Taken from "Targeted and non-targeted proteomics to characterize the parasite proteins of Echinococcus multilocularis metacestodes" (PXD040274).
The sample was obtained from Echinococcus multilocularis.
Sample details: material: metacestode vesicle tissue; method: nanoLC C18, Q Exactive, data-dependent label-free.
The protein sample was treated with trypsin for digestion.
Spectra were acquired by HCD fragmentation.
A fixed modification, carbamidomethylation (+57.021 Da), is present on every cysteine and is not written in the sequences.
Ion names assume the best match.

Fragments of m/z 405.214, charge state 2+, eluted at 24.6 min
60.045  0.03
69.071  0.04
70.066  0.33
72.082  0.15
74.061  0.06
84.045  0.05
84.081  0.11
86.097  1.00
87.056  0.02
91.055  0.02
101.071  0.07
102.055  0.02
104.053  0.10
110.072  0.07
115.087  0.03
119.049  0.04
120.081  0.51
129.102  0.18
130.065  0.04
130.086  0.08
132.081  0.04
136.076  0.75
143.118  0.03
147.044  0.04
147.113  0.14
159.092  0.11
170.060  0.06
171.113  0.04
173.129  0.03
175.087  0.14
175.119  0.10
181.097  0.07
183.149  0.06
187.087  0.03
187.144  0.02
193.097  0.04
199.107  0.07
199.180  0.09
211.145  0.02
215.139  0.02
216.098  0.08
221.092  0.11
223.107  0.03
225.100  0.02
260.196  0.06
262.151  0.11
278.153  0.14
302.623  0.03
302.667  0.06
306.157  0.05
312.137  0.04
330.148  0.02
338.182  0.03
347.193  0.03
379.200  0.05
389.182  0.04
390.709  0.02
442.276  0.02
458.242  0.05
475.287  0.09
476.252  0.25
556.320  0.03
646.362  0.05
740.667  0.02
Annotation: {"y1": 147.113, "y2": 278.153, "y3": 379.200, "y4": 476.252, "y6": 646.362, "b2": 221.092, "y1-H2O": 129.102, "y1-NH3": 130.086, "y4-H2O": 458.242, "a2": 193.097, "int(GI-CO)": 143.118, "int(GI)": 171.113, "int(PT-H2O)": 181.097, "int(IP-CO)": 183.149, "int(PT)": 199.107, "int(IP)": 211.145, "int(PTM-H2O)": 312.137, "int(PTM)": 330.148, "imm P": 70.066, "imm T": 74.061, "imm K-NH3": 84.081, "imm L/I": 86.097, "imm M": 104.053, "imm Y": 136.076}
Rank 1: YGIPTMK
Confidence: 99%
Modified residues: none | Chemical formula: C37H60N8O10S | Share of listed intensity explained: 60% | Bonds covered: 6 of 6 | Organism: Echinococcus multilocularis | Neutral mass: 808.413 Da | Stretches of unproven order: none